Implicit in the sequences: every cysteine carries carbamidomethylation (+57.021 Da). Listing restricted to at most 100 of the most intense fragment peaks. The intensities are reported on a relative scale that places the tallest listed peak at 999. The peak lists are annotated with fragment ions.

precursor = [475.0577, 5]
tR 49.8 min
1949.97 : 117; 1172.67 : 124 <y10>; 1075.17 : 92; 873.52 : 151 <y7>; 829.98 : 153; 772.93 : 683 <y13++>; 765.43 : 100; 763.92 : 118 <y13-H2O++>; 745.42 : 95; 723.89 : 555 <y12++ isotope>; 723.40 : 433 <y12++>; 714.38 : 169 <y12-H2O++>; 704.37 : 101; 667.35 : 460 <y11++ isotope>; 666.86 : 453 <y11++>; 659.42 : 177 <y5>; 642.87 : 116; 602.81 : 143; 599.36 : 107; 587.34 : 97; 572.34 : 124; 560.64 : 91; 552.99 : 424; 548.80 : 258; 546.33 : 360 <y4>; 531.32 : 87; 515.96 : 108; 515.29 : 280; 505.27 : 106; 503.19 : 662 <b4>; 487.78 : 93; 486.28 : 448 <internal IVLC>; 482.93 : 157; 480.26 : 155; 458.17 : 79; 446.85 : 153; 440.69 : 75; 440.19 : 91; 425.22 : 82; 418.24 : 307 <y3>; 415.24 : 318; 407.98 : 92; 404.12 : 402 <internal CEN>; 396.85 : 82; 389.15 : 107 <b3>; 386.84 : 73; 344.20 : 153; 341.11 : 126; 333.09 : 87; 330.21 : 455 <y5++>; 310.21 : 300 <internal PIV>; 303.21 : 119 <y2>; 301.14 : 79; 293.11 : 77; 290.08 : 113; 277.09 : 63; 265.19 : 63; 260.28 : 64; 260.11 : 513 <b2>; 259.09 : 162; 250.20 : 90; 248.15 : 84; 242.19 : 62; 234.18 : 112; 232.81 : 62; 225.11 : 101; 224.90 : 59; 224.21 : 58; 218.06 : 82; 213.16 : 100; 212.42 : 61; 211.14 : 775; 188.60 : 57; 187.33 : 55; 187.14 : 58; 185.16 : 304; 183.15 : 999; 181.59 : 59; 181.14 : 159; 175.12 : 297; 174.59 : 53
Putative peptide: VCENIPIVLCGNKVDIKDRK picked at isotope +1
Confidence in the match: 90%
Close rivals: none
Formula: C101H176N30O31S2; Explained intensity: 45%; Bonds covered: 12 of 19; Source protein: GTP-binding nuclear protein Ran (RAN, P62826); Protein positions: 111-130; Species: Homo sapiens; Measured neutral mass: 2370.252 Da (M+1 peak); Stretches of unproven order: V1-C2, I5-I7, G11-K13, V14-D15, R19-K20

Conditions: Sample species: Homo sapiens. The sample: strain: MDA-MB-231; material: conditioned medium (secretome); method: SILAC, Q Exactive. Digestion enzyme: trypsin. Ions fragmented via HCD.